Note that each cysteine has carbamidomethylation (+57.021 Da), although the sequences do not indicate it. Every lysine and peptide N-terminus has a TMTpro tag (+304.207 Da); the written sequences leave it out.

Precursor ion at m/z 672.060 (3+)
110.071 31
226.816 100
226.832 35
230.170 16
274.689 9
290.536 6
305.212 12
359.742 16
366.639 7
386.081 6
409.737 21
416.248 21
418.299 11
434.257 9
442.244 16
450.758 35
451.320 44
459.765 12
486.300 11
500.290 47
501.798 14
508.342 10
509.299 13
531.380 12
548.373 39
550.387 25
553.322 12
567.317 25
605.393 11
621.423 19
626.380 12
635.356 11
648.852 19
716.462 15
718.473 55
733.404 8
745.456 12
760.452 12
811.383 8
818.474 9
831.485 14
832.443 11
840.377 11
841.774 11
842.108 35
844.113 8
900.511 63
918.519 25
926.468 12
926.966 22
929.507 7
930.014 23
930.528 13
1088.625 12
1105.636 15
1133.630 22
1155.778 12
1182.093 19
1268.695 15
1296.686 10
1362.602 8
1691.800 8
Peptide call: Q[+0.9840]RIDLAMYPAVK [very high, 99%]
Modified residues: deamidation on Q1; Chemical formula: C79[13C]14H154N18[15N]4O24S; Calculated monoisotopic mass: 2013.1578 Da; Bonds covered: 8 of 11; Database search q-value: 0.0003; Precursor neutral mass: 2013.158 Da; Residues the ladder does not order: R2-D4, L5-A6
Marked peaks: y1 451.320, y2 550.387, y3 621.423, y4 718.473, y4++ 359.742, b1 434.257, b4 818.474, b4++ 409.737, b6++ 501.798, b7 1133.630, b7++ 567.317, b8 1296.686, b8++ 648.852, a7 1105.636, a8 1268.695, cleaved tag 305.212

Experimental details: Proteins were proteolysed with trypsin. Instrument used: Orbitrap Fusion Lumos.